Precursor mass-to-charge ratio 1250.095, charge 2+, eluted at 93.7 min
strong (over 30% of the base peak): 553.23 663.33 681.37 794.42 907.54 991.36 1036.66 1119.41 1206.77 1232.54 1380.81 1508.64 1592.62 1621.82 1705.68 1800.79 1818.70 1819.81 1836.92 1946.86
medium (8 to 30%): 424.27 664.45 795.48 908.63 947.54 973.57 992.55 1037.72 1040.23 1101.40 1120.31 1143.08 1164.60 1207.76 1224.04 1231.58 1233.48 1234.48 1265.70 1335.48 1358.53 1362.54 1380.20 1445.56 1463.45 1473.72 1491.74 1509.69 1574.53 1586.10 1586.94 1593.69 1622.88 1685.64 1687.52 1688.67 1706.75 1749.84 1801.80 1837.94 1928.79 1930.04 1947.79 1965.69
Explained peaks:
m/z 424.27: y3 +ENR(+6.02)
m/z 553.23: y4 +E
m/z 681.37: y5 +Q
m/z 794.42: y6 +L
m/z 907.54: y7 +L
m/z 1036.66: y8 +E
m/z 1164.60: y9 +Q
m/z 1265.70: y10 +T
m/z 1380.81: y11 +D
m/z 1508.64: y12 +Q
m/z 1621.82: y13 +L
m/z 1749.84: y14 +Q
m/z 1836.92: y15 +S
m/z 1040.23: y17(2+) +LE
m/z 663.33: b6
m/z 991.36: b9 +SQL
m/z 1335.48: b12 +QDT
m/z 1463.45: b13 +Q
m/z 1592.62: b14 +E
m/z 1705.68: b15 +L
m/z 1818.70: b16 +L
m/z 1946.86: b17 +Q
m/z 1491.74: y12-NH3
m/z 973.57: b9-H2O
m/z 1101.40: b10-H2O
m/z 1445.56: b13-H2O
m/z 1800.79: b16-H2O
m/z 1928.79: b17-H2O
m/z 1119.41: b10 or y19(2+)
m/z 664.45: b6 13C
m/z 795.48: y6 13C
m/z 908.63: y7 13C
m/z 992.55: b9 13C
m/z 1037.72: y8 13C
m/z 1509.69: y12 13C
m/z 1593.69: b14 13C
m/z 1622.88: y13 13C
m/z 1706.75: b15 13C
m/z 1801.80: b16-H2O 13C
m/z 1819.81: b16 13C
m/z 1837.94: y15 13C
m/z 1947.79: b17 13C
Proposed peptides:
1. DFSALESQLQDTQELLQEENR(+6.02) (0.99)
Modified residues: a heavy SILAC label on R21
Molecular formula: C98[13C]6H165N29O42
Monoisotopic mass: 2498.1868 Da
Explained intensity: 77%
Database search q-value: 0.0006
Protein match: Myosin-9 (Myh9, Q8VDD5)
Measured neutral mass: 2498.175 Da
Residues the ladder does not order: D1-A4, L5-E6, E19-R21

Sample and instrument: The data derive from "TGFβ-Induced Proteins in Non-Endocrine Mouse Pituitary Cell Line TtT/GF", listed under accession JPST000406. The sample under study is from Mus musculus. Conditions of this sample: strain: TtT/GF; material: cultured cells; silac mix: vehicle (light) and TGFβ (heavy); fraction: fraction 1. Digestion enzyme: trypsin. Source instrument: LTQ Orbitrap. MS2 resolution: low (0.5 m/z tolerance).